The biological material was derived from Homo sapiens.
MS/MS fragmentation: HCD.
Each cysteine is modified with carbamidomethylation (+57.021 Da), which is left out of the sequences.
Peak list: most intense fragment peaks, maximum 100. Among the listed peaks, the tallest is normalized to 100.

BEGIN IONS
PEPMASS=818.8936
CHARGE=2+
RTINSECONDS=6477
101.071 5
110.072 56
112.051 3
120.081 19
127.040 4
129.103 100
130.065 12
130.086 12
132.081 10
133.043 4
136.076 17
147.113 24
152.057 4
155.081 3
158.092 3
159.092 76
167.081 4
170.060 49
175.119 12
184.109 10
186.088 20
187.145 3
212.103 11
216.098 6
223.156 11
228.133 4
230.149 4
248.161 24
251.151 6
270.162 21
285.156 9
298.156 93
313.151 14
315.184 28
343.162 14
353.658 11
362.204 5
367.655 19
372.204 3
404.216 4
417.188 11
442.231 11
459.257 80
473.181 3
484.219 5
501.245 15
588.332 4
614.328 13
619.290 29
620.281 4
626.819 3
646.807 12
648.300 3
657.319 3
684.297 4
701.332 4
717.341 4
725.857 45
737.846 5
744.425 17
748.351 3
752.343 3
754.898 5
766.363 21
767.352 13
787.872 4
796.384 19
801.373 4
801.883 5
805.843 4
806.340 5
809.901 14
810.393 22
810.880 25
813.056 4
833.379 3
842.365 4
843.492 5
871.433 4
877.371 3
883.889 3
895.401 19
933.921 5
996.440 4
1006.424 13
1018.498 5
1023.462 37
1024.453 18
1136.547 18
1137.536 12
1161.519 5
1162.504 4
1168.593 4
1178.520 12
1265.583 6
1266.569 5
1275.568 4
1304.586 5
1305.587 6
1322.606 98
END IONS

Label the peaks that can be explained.
147.113 y1
248.161 y2
362.204 y3
459.257 y4
619.290 y5
766.363 y6
895.401 y7
1023.462 y8
1136.547 y9
1265.583 y10
1322.606 y11
725.857 y12++
315.184 b2
372.204 b3
501.245 b4
614.328 b5
871.433 b7
1018.498 b8
1178.520 b9
1275.568 b10
129.103 y1-H2O
130.086 y1-NH3
230.149 y2-H2O
442.231 y4-NH3
748.351 y6-H2O
1006.424 y8-NH3
1304.586 y11-H2O
1305.587 y11-NH3
717.341 y12-NH3++
298.156 b2-NH3
484.219 b4-NH3
1161.519 b9-NH3
809.901 parent-H2O++
810.393 parent-NH3++
184.109 internal-PN-CO
212.103 internal-PN
216.098 internal-NT
313.151 internal-PNT
473.181 internal-CPNT
101.071 imm(Q)
120.081 imm(F)
133.043 imm(C(cam))
159.092 imm(W)

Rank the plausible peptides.
WKGEIQEFCPNTK
Posterior probability: 99%

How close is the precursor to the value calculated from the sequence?
Error in ppm: +0.7 (calculated m/z 818.8930).

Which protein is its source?
Rho-related GTP-binding protein RhoE (RND3, P61587), residues 117 to 129.